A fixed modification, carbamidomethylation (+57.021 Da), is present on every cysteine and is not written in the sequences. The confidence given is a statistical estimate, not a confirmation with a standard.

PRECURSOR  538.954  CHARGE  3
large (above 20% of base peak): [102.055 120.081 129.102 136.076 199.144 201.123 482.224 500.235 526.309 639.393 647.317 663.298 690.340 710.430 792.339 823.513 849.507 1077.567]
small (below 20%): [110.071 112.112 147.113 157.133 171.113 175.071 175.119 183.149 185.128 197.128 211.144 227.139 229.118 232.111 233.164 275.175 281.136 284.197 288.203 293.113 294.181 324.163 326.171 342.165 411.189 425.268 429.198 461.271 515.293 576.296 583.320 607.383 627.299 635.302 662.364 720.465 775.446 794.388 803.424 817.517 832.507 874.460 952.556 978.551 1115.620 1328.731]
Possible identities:
#1 (+26)-LSDSAYEIALTHIR, probability 0.90
PTMs: an acetaldehyde adduct on the N-terminus
Monoisotopic mass: 1613.8413 Da
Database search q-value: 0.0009
Explained peaks: 710.430 is y6; 639.393 is y5; 526.309 is y4; 136.076 is imm. Y; 792.339 is b7; 823.513 is y7; 482.224 is b5-18; 500.235 is b5; 102.055 is imm. E; 663.298 is b6; 199.144 is a2; 175.119 is y1; 952.556 is y8; 429.198 is b4; 227.139 is b2; 157.133 is int IA-28; 112.112 is a1; 411.189 is b4-18; 1115.620 is y9; 293.113 is int YE; 288.203 is y2; 342.165 is b3; 110.071 is imm. H; 185.128 is int IA; 635.302 is a6

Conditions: Origin (species): Nicotiana benthamiana. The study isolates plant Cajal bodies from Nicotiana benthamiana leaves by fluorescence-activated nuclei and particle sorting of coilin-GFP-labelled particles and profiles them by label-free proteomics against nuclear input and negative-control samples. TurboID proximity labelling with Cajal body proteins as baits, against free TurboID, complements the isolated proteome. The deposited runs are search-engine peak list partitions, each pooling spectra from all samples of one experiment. Conditions of this sample: material: leaf nuclear fractions and isolated Cajal bodies; extract: fluorescence-activated sorted nuclei and particles, crosslink reversed; method: label-free, Orbitrap Exploris 480, top20 HCD; pooled peak list. The protein sample was treated with trypsin for digestion. Processing: isotope clusters collapsed and converted to charge 1; other peaks left as measured.